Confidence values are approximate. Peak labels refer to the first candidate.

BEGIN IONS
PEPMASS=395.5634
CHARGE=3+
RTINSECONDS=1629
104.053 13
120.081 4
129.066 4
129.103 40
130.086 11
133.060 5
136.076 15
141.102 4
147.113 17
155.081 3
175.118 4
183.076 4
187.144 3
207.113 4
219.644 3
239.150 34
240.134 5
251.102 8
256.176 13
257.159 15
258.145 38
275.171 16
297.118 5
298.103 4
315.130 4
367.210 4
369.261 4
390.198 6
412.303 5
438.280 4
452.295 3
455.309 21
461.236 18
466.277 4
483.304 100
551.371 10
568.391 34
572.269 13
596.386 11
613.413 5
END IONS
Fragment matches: y1 147.113 | y2 275.171 | y3 390.198 | y4 461.236 | b2 256.176 | b3 369.261 | b4 483.304 | b5 596.386 | y1-18 129.103 | y1-17 130.086 | y2-18 257.159 | y2-17 258.145 | y5-17 572.269 | b2-17 239.150 | b2-17(2+) 120.081 | b4-17 466.277 | a4 455.309 | a5 568.391 | int(QAD) 315.130
Top candidate: VRLNIQADQK - 0.99
Modified residues: none
Monoisotopic mass: 1183.6673 Da
Backbone bonds with an ion: 8 of 9
Protein: Pyruvate, phosphate dikinase (ppdK, A0A0B7GVS2)
Residues: 172-181
Order not fixed by the main ion series: V1-R2

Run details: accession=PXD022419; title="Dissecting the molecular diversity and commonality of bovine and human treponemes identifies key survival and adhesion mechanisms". Experimental condition: material: cell pellet. Proteolysis: trypsin. Spectrometer: Q Exactive.